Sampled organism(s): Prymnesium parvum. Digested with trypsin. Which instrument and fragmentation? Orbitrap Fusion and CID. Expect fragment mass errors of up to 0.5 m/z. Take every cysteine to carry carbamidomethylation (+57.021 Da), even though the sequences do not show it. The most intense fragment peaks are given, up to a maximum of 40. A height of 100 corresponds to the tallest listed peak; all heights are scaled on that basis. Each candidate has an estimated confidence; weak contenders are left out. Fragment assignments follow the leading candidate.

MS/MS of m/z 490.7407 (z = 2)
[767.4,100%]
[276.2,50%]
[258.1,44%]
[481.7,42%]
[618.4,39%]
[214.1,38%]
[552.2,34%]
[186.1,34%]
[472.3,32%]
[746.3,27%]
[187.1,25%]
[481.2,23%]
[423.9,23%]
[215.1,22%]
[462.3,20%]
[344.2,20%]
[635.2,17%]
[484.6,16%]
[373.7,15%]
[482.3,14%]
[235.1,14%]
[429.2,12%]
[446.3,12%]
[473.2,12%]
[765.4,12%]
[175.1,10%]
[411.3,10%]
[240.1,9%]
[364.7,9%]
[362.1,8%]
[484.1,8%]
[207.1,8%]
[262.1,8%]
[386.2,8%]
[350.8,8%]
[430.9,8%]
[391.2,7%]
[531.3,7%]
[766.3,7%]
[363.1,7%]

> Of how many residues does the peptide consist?
8 residues long.

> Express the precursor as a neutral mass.
979.467 Da, obtained as 2 × (m/z − 1.00728).

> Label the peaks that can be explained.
{"175.1": "y1 +R", "531.3": "y4 +DQL", "618.4": "y5 +S", "746.3": "y6 +Q", "373.7": "y6++", "235.1": "b2 +YA", "207.1": "a2", "481.7": "precursor-H2O++"}

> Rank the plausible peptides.
YAQSDQLR
Certainty: near certain, 98%
Lower-ranked matches: none

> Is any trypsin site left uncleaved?
No, none.

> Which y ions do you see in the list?
y1, y4, y5 and y6.

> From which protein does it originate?
Phytanoyl-CoA dioxygenase domain-containing protein 1 (AB1Y20_012553, A0AB34IJ17), residues 118 to 125.

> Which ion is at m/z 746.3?
Peak at m/z 746.3, assigned y6: the last 6 residues (QSDQLR), charge 1+.